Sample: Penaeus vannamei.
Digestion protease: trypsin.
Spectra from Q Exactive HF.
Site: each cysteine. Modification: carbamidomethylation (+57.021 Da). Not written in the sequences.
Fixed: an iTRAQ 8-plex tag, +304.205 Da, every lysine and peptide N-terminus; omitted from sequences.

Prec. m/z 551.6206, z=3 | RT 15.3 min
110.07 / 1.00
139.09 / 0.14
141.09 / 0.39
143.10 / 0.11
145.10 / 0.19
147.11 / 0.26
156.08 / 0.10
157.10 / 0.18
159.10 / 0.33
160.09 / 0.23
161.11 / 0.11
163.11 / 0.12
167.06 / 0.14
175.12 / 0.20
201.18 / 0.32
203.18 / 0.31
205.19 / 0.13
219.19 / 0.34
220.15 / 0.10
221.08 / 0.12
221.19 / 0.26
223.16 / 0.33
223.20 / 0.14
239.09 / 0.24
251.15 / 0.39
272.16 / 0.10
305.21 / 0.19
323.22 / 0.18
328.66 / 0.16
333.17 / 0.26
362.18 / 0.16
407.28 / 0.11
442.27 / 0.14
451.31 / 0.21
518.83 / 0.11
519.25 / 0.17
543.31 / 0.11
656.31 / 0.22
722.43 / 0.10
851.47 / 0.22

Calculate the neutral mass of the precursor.
1651.840 Da, calculated as (m/z − 1.00728) × 3.

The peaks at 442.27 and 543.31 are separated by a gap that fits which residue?
A gap of 101.04 fits threonine (T), residue mass 101.05.

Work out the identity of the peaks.
175.12: y1
519.25: y4
656.31: y5
328.66: y5^2
442.27: b1
543.31: b2
272.16: b2^2
110.07: imm(H)

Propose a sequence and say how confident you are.
HTLGFHHEQSR [98%]

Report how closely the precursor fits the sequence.
Error in ppm: -5.2 (calculated m/z 551.6235).